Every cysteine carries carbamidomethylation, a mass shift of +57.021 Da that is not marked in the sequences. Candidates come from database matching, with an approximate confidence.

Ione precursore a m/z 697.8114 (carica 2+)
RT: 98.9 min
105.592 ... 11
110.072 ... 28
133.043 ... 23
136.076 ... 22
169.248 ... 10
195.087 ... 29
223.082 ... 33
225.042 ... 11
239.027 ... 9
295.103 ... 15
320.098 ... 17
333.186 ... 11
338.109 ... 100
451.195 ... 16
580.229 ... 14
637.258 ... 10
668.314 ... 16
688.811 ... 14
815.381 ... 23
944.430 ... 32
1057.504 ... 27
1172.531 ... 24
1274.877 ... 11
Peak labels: 668.314 (y5), 815.381 (y6), 944.430 (y7), 1057.504 (y8), 1172.531 (y9), 223.082 (b2), 338.109 (b3), 451.195 (b4), 580.229 (b5), 320.098 (b3-H2O), 195.087 (a2), 688.811 (precursor-H2O++), 110.072 (H immonium), 133.043 (C(cam) immonium), 136.076 (Y immonium)
Possible peptides:
* (fo)-GHDLEFCLYGR: 90%
Mods: formylation on the N-terminus | Chemical formula: C61H87N17O19S | Bond coverage: 5 of 10 | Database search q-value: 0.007

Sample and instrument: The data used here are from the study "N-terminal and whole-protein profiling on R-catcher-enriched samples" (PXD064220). Conditions of this sample: organism: Homo sapiens; material: cell line lysate, R-catcher-enriched proteins; treatment: R-catcher pull-down (N-terminal arginylation binder); extract: whole-protein tryptic digest, high-pH RPLC fractionated; fraction: high-pH fraction 02. The protein sample was treated with trypsin for digestion. Recorded with HCD fragmentation (instrument: Q Exactive).